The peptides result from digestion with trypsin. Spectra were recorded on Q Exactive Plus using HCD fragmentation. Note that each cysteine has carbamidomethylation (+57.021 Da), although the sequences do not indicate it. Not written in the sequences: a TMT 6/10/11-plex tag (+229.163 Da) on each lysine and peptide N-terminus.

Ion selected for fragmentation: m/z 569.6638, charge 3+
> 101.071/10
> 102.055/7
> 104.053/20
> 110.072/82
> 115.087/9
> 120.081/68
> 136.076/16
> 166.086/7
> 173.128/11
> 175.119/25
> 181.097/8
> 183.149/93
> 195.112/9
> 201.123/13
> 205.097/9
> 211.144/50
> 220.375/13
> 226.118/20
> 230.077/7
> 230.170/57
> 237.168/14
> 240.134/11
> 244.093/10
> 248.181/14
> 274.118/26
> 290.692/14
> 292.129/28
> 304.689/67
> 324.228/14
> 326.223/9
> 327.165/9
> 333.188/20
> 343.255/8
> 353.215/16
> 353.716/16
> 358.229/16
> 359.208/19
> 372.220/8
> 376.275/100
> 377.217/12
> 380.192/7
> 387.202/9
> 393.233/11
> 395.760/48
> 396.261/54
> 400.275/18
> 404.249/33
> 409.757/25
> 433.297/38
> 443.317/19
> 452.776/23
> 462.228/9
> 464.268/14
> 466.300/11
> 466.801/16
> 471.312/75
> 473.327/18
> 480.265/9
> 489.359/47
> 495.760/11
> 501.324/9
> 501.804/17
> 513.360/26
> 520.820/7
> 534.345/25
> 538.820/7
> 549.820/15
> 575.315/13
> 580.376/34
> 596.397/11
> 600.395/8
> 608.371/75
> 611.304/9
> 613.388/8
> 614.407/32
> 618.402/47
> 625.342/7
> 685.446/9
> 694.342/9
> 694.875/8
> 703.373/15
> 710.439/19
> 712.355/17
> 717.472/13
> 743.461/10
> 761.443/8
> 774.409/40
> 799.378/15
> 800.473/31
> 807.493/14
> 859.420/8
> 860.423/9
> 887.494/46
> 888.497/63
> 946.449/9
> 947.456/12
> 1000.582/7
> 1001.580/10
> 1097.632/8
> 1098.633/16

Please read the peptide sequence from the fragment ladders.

The precursor appears at m/z 569.6638 with charge 3+; its neutral mass is 1705.970 Da.

y ions read from the C-terminal end; the starting point is water plus a proton (19.018):
y1 376.275: +357.257 = K(+229.16)
y2 489.359: +113.084 = L/I
y3 618.402: +129.043 = E
y4 717.472: +99.070 = V
Subtract the last y ion from the whole peptide (MH+): 989.50 = a gap (residues unknown)

In the b series, reading runs from the N-terminus and begins at a proton (1.007):
b2 400.275: +399.268 = a gap that could be A + V, or G + L/I, after taking off the terminal +229.16
b3 513.360: +113.085 = L/I
b4 614.407: +101.047 = T
b5 761.443: +147.036 = M(+15.99)

Across the two ladders, b 761.443 to the complement of y 717.472: 229.07 = a gap that could be D + N

That gives <gap 399.268>LTM[Oxidation]<gap 229.07>VELK; these steps do not settle the rest. Any L could be I.

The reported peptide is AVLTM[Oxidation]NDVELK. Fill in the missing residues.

399.268: [TMT6plex]-AV, 399.268 by calculation
229.07: ND, 229.070 by calculation
Whole peptide: calculated 1705.969 Da, measured 1705.970.

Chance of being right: 0.99
Fragment ions: 376.275: y1; 489.359: y2; 618.402: y3; 717.472: y4; 400.275: b2; 513.360: b3; 614.407: b4; 761.443: b5; 600.395: y3-H2O; 596.397: b4-H2O; 102.055: immonium E; 104.053: immonium M; 230.170: cleaved tag